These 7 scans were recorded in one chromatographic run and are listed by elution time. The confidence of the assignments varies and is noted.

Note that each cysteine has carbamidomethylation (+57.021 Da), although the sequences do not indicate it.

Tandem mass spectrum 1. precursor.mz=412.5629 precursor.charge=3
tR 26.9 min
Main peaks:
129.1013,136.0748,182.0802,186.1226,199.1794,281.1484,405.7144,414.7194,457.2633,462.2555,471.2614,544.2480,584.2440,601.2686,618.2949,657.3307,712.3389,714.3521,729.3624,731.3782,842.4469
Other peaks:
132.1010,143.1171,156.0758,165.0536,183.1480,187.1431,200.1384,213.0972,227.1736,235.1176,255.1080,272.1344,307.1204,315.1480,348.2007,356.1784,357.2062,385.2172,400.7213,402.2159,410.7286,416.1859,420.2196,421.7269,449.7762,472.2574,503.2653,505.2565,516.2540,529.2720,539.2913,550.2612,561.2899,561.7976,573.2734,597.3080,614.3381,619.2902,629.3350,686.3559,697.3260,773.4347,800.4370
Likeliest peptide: LLDRSGQGKVY (70%)
Neutral mass: 1234.667 Da
Peak annotations:
| m/z | ion |
|---|---|
| 182.0802 | y1 |
| 281.1484 | y2 |
| 505.2565 | y9²⁺ |
| 561.7976 | y10²⁺ |
| 227.1736 | b2 |
| 199.1794 | a2 |
| 136.0748 | immonium Y |

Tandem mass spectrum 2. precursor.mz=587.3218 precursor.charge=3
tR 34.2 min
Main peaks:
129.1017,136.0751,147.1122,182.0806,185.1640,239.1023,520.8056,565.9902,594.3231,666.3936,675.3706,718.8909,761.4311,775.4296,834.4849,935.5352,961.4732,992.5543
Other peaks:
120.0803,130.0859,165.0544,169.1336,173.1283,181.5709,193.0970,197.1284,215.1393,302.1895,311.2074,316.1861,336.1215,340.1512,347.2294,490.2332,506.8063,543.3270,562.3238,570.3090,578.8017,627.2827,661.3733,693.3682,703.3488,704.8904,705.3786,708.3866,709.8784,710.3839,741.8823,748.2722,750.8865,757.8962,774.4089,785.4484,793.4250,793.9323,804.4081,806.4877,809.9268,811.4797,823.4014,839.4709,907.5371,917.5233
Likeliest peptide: RLPRPPPPEM(ox)PESLK (85%)
Calculated mass: 1758.9451 Da
Organism: Homo sapiens
Neutral mass: 1758.944 Da
Peptide ends: one end was not made by the enzyme
Peak annotations:
| m/z | ion |
|---|---|
| 147.1122 | y1 |
| 347.2294 | y3 |
| 520.8056 | b9²⁺ |
| 594.3231 | b10²⁺ |
| 750.8865 | b13²⁺ |
| 129.1017 | y1-H2O |
| 130.0859 | y1-NH3 |
| 793.4250 | y14-H2O²⁺ |
| 302.1895 | b5-NH3²⁺ |
| 741.8823 | b13-H2O²⁺ |
| 565.9902 | precursor-CH4SO³⁺ |
| 793.9323 | y14-H2O²⁺ iso1 |

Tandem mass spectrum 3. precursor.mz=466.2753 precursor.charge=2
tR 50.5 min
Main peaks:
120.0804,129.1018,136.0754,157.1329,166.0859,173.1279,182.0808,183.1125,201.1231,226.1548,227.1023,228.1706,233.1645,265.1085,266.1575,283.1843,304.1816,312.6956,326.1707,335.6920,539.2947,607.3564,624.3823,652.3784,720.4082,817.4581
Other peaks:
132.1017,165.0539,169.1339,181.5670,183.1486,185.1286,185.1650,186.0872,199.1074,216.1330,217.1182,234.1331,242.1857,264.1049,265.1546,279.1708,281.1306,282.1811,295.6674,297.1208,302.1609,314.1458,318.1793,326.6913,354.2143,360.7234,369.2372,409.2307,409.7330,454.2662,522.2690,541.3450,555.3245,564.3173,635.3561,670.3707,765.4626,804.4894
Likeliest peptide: LPGVRELF picked at isotope +1 (40%) / LPRIGDIF picked at isotope +1 (25%) / LPKQGQIF picked at isotope +1 (15%)
The evidence is split between these peptides.
Neutral mass: 930.536 Da (M+1 peak)
Peak annotations, assuming the first:
| m/z | ion |
|---|---|
| 166.0859 | y1 |
| 279.1708 | y2 |
| 564.3173 | y4 |
| 720.4082 | y6 |
| 817.4581 | y7 |
| 409.2307 | y7²⁺ |
| 652.3784 | b6 |
| 326.6913 | b6²⁺ |
| 765.4626 | b7 |
| 635.3561 | b6-NH3 |
| 318.1793 | b6-NH3²⁺ |
| 183.1486 | a2 |
| 624.3823 | a6 |
| 539.2947 | int. PGVRE |
| 120.0804 | immonium F |
| 409.7330 | y7²⁺ iso1 |

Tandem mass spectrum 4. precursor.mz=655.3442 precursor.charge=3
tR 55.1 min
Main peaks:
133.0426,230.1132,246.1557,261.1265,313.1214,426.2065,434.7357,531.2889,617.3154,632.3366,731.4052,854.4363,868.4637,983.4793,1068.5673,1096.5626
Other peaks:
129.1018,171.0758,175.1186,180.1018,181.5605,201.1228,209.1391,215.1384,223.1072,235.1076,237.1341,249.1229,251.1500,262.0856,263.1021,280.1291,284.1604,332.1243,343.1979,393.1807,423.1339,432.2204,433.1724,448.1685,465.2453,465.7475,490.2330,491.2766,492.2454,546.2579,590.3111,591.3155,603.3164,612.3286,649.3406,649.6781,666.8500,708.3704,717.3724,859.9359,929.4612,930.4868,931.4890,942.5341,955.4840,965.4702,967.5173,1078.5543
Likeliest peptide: EIRAPTADEIHVTVGEAR (99%)
Calculated mass: 1963.0123 Da
Organism: Homo sapiens
Neutral mass: 1963.011 Da
Peptide ends: one end was not made by the enzyme
Peak annotations:
| m/z | ion |
|---|---|
| 175.1186 | y1 |
| 246.1557 | y2 |
| 432.2204 | y4 |
| 531.2889 | y5 |
| 632.3366 | y6 |
| 731.4052 | y7 |
| 868.4637 | y8 |
| 434.7357 | y8²⁺ |
| 491.2766 | y9²⁺ |
| 612.3286 | y17³⁺ |
| 854.4363 | b8 |
| 983.4793 | b9 |
| 492.2454 | b9²⁺ |
| 1096.5626 | b10 |
| 617.3154 | b11²⁺ |
| 666.8500 | b12²⁺ |
| 717.3724 | b13²⁺ |
| 859.9359 | b16²⁺ |
| 965.4702 | b9-H2O |
| 1078.5543 | b10-H2O |
| 708.3704 | b13-H2O²⁺ |
| 215.1384 | a2 |
| 955.4840 | a9 |
| 1068.5673 | a10 |
| 649.3406 | precursor-H2O³⁺ |
| 201.1228 | int. VT |
| 209.1391 | int. HV-CO |
| 237.1341 | int. HV |
| 251.1500 | int. IH |
| 649.6781 | precursor-H2O³⁺ iso1 |

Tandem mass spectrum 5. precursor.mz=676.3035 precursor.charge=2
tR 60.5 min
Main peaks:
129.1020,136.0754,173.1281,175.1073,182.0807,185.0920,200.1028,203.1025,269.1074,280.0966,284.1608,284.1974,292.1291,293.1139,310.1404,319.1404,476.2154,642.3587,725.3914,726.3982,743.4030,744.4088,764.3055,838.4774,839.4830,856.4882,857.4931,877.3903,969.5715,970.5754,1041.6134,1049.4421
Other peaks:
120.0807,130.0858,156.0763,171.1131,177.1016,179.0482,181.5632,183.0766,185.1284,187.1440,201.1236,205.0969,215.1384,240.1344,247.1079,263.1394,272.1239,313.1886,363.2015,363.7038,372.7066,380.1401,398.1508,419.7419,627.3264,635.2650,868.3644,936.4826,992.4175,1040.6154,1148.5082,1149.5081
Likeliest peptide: TTVGDLEGCVHY picked at isotope +1 (99%)
Calculated mass: 1349.5922 Da
Organism: Homo sapiens
Neutral mass: 1350.592 Da (M+1 peak)
Peak annotations:
| m/z | ion |
|---|---|
| 182.0807 | y1 |
| 319.1404 | y2 |
| 635.2650 | y5 |
| 764.3055 | y6 |
| 877.3903 | y7 |
| 992.4175 | y8 |
| 1049.4421 | y9 |
| 1148.5082 | y10 |
| 203.1025 | b2 |
| 185.0920 | b2-H2O |
| 284.1608 | b3-H2O |
| 175.1073 | a2 |
| 272.1239 | int. VGD |
| 136.0754 | immonium Y |
| 1149.5081 | y10 iso1 |

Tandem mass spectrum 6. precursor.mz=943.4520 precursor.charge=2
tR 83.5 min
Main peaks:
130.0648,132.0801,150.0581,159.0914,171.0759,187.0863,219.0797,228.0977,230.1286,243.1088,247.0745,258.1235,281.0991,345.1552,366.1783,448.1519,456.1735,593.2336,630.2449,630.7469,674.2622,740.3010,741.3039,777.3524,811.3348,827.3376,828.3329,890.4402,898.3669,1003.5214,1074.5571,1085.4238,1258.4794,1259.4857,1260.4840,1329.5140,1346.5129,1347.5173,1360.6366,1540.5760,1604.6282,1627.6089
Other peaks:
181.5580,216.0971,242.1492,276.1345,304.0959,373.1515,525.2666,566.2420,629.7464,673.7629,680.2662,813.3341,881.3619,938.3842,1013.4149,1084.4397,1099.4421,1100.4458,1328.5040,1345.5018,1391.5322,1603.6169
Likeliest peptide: DIHPQADLIACGSVNQF picked at isotope +1 (90%)
Calculated mass: 1883.8836 Da
Organism: Homo sapiens
Neutral mass: 1884.889 Da (M+1 peak)
Peak annotations:
| m/z | ion |
|---|---|
| 811.3348 | y7 |
| 366.1783 | b3 |
| 777.3524 | b7 |
| 890.4402 | b8 |
| 1003.5214 | b9 |
| 1074.5571 | b10 |
| 276.1345 | y2-H2O |
| 1360.6366 | b13-H2O |

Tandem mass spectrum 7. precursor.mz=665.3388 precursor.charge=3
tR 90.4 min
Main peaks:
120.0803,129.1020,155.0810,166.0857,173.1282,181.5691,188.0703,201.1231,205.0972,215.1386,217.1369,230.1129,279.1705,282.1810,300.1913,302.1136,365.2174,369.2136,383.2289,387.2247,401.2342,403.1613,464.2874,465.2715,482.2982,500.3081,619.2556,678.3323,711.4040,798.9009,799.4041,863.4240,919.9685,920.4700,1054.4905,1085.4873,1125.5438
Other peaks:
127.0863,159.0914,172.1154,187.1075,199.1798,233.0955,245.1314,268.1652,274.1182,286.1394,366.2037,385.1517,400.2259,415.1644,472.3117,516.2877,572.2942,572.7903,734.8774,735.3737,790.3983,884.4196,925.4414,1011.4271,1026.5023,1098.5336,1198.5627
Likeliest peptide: GPIEQLPDYNRIRSGMF picked at isotope +1 (90%)
Calculated mass: 1991.9887 Da
Organism: Homo sapiens
Neutral mass: 1992.995 Da (M+1 peak)
Peak annotations:
| m/z | ion |
|---|---|
| 166.0857 | y1 |
| 572.2942 | y9²⁺ |
| 678.3323 | y11²⁺ |
| 734.8774 | y12²⁺ |
| 798.9009 | y13²⁺ |
| 863.4240 | y14²⁺ |
| 919.9685 | y15²⁺ |
| 155.0810 | b2 |
| 268.1652 | b3 |
| 1125.5438 | y9-H2O |
| 790.3983 | y13-NH3²⁺ |
| 127.0863 | a2 |
| 120.0803 | immonium F |
| 572.7903 | y9²⁺ iso1 |
| 735.3737 | y12²⁺ iso1 |
| 799.4041 | y13²⁺ iso1 |
| 920.4700 | y15²⁺ iso1 |

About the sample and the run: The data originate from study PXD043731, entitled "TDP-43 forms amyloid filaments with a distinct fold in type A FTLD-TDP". The sample was sourced from Homo sapiens. Protease: chymotrypsin. Acquired on Orbitrap Eclipse with HCD.